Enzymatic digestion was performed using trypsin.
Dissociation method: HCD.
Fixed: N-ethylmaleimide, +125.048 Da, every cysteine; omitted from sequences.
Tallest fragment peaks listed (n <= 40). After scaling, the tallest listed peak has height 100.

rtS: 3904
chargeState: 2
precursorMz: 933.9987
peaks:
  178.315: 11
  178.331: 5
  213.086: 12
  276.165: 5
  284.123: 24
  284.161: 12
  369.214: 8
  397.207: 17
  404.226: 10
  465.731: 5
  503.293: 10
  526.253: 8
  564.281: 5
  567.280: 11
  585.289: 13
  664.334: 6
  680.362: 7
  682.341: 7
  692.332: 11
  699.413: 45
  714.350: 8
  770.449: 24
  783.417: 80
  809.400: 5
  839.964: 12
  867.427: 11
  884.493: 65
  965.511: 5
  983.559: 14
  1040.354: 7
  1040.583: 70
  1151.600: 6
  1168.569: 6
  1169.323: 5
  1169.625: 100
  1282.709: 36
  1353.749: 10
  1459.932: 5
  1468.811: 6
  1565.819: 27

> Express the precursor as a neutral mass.
1865.983 Da [(m/z − 1.00728) × 2].

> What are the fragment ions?
y(2)	276.165
y(3)	404.226
y(4)	503.293
y(6)	699.413
y(7)	770.449
y(8)	884.493
y(9)	983.559
y(10)	1040.583
y(11)	1169.625
y(12)	1282.709
y(13)	1353.749
y(15)	1565.819
y(15)²⁺	783.417
y(16)²⁺	839.964
b(6)	585.289
b(12)	1168.569
y(11)-H2O	1151.600
b(3)-H2O	284.161
b(6)-H2O	567.280
b(7)-H2O	680.362
b(8)-H2O	809.400
PD internal	213.086
PDA internal	284.123
LPDA internal	397.207
PDAIE internal	526.253

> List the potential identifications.
STLPDAIEGVNAPVVQTR (very strong, 99%)